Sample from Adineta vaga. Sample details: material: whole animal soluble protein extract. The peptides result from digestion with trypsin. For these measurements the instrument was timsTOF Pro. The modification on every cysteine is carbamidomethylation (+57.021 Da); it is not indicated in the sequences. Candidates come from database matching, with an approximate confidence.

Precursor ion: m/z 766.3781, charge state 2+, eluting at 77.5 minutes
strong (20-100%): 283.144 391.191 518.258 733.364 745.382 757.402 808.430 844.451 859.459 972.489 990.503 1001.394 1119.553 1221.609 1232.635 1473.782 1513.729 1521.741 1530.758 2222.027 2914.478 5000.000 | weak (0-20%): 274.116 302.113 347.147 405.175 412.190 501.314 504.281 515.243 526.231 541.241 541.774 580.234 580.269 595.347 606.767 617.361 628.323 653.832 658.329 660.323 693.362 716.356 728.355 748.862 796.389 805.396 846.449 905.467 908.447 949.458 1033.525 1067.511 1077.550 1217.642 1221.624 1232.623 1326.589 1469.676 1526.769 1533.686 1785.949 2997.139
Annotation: a2 283.144, y3 405.175, b3 412.190, y4 518.258, b4-18 541.241, y6-17 728.355, y6 745.382, y7 844.451, y10 1221.609
Assignment: YFTFEVQVLDDR
Probability correct: 0.99
Molecular formula: C71H102N16O22 | Theoretical neutral mass: 1530.7355 Da | Precursor error: +4.0 ppm | Intensity explained: 17% | Bonds covered: 6 of 11 | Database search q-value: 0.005 | Precursor neutral mass: 1530.742 Da | Order taken from the database: Y1-F2, F4-E5, Q7-V8, D10-R12